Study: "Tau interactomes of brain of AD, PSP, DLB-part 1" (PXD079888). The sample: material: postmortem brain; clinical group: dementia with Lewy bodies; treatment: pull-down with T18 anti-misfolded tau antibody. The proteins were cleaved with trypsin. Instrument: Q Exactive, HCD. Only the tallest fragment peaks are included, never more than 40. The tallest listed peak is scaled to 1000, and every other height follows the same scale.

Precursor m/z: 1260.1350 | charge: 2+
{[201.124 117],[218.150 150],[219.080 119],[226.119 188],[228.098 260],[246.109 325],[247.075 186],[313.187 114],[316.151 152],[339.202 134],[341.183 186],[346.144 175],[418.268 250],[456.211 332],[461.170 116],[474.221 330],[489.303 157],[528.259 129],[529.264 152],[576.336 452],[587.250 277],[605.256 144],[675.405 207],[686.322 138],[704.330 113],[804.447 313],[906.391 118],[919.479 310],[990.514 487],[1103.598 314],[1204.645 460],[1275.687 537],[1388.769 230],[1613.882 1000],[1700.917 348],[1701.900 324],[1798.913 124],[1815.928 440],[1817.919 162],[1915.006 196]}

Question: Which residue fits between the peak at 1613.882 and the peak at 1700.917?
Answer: The gap is 87.035, which matches serine (S), residue mass 87.032.

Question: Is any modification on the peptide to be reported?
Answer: No, there is none to report.

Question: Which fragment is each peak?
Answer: y2-NH3 at 201.124, y2 at 218.150, int(DM-CO) at 219.080, int(PQ) at 226.119, b3-H2O at 228.098, b3 at 246.109, int(DM) at 247.075, int(QLA) at 313.187, int(SID) at 316.151, int(PQL) at 339.202, b4-H2O at 341.183, int(DMV) at 346.144, y4 at 418.268, b5-H2O at 456.211, int(DMVD) at 461.170, b5 at 474.221, y5 at 489.303, y6 at 576.336, b6-H2O at 587.250, b6 at 605.256, y7 at 675.405, b7-H2O at 686.322, b7 at 704.330, y8 at 804.447, b9 at 906.391, y9 at 919.479, y10 at 990.514, y11 at 1103.598, y12 at 1204.645, y13 at 1275.687, y14 at 1388.769, y16 at 1613.882, y17 at 1700.917, y18-NH3 at 1798.913, y18 at 1815.928, y19 at 1915.006

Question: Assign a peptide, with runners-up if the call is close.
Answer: TGSIDMVDSPQLATLADEVSASLAK
Estimated probability: 99%

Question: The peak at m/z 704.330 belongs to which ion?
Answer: m/z 704.330 is b7: the first 7 residues (TGSIDMV), charge 1+.

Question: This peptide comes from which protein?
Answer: Microtubule-associated protein tau (MAPT, P10636), residues 731 to 755.

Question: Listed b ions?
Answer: b3, b5, b6, b7 and b9.